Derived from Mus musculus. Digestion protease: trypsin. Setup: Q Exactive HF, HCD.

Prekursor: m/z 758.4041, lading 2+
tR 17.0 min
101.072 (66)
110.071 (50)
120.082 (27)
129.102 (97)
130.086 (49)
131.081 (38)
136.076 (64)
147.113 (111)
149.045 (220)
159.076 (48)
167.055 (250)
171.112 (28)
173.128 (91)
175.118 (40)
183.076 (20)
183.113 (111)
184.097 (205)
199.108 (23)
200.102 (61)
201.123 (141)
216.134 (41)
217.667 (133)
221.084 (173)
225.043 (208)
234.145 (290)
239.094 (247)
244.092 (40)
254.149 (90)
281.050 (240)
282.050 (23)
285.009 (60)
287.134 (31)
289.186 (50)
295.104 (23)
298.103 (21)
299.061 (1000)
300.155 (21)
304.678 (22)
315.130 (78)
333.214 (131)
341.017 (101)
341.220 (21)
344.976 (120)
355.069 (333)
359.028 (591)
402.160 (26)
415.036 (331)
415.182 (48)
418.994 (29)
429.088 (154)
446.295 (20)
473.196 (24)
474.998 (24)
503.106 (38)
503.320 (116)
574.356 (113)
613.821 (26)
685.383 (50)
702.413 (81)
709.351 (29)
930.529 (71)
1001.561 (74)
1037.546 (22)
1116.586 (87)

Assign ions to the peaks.
- 147.11: y1
- 234.15: y2
- 333.21: y3
- 446.30: y4
- 503.32: y5
- 574.36: y6
- 702.41: y7
- 930.53: y8
- 1001.56: y9
- 1116.59: y10
- 201.12: b2
- 129.10: y1-H2O
- 130.09: y1-NH3
- 216.13: y2-H2O
- 685.38: y7-NH3
- 613.82: y11-H2O(2+)
- 183.11: b2-H2O
- 254.15: b3-H2O
- 173.13: a2
- 287.13: internal SAQ
- 315.13: internal AQD
- 341.22: internal AGLV
- 402.16: internal SAQD
- 415.18: internal DAK(succ)
- 101.07: imm Q

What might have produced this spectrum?
ISAQDAK(succ)QAGLVSK
Confidence: very high